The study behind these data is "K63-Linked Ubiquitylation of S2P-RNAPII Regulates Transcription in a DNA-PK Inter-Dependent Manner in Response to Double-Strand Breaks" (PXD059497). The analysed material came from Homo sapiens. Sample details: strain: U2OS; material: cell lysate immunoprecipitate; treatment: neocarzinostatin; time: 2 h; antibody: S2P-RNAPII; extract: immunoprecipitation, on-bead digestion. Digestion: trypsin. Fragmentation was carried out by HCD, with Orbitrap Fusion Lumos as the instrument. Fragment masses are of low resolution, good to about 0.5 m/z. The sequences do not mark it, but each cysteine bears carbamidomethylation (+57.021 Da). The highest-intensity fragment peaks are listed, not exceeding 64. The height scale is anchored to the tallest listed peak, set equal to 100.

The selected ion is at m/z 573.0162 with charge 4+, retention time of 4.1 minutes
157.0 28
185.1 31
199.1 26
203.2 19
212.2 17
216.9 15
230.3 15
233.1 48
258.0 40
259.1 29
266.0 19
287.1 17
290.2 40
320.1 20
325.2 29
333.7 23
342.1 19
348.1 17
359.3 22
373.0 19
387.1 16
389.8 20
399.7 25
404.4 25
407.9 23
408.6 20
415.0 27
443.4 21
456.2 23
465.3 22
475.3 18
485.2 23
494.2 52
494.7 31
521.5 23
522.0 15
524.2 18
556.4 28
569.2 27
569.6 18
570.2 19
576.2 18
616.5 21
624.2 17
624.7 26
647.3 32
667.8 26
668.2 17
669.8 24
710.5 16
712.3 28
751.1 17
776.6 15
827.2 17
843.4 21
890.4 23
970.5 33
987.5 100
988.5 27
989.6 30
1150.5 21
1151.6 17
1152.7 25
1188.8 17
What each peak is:
mz,ion
987.5,y8
494.2,y8++
970.5,y8-NH3
647.3,y5
325.2,a3
569.2,b5
988.5,y8 M+1
667.8,y11++
624.7,y10++
404.4,y3
890.4,y7
333.7,b6++
465.3,b4-NH3
1150.5,y9
266.0,b2
576.2,y9++
1151.6,y9 M+1
522.0,b9++
776.6,y6
Candidates, best first:
1. HKSESPCESPYPNEKDKEK - 99%
Elemental formula: C96H149N27O36S | Theoretical neutral mass: 2288.0379 Da | Mass error: -1.0 ppm | Explained intensity: 35% | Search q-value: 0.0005 | Taxon: Homo sapiens | Stretches of unproven order: H1-K2, S3-S5, C7-E8, K15-D16, K17-K19